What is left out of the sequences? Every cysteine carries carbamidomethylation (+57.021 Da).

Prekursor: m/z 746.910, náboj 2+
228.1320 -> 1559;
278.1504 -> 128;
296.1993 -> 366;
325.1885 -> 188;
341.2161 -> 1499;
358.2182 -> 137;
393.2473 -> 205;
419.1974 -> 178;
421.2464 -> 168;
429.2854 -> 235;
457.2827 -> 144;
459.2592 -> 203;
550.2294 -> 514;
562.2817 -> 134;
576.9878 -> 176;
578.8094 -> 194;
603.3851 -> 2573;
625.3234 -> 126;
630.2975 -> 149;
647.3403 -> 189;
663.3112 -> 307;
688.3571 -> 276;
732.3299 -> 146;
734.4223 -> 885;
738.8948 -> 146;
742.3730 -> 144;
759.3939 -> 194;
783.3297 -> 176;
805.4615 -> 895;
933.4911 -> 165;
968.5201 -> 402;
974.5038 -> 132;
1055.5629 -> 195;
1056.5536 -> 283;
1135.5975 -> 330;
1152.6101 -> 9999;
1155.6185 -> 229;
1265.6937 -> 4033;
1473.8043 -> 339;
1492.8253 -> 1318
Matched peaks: 393.2473 (y3 +FVK), 603.3851 (y5 +PL), 734.4223 (y6 +M), 805.4615 (y7 +A), 968.5201 (y8 +Y), 1055.5629 (y9 +S), 1152.6101 (y10 +P), 1265.6937 (y11 +L), 228.1320 (b2 +LN), 341.2161 (b3 +L), 688.3571 (b6 +PSY), 759.3939 (b7 +A), 1135.5975 (y10-NH3), 421.2464 (b4-NH3), 742.3730 (b7-NH3), 550.2294 (PSYAM internal)
Putative peptide: LNLPSYAMPLFVK
Estimated probability: 99%
Molecular formula: C72H113N15O17S
Monoisotopic mass: 1491.8160 Da
Share of listed intensity explained: 80%
Bond coverage: 8 of 12
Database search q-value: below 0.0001
Protein: Very long-chain fatty acid transport protein (FAT1, P38225)
Position in protein: 597-609
Order not shown by the fragments: L1-N2, P9-L10, F11-K13

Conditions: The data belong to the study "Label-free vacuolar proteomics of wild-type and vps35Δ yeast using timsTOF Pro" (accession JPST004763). Sample: Saccharomyces cerevisiae. Conditions of this sample: strain: BY4741; material: isolated vacuoles; genotype: vps35 deletion; time: stationary phase. Protein digestion was performed with trypsin. The mass spectrometer was timsTOF Pro.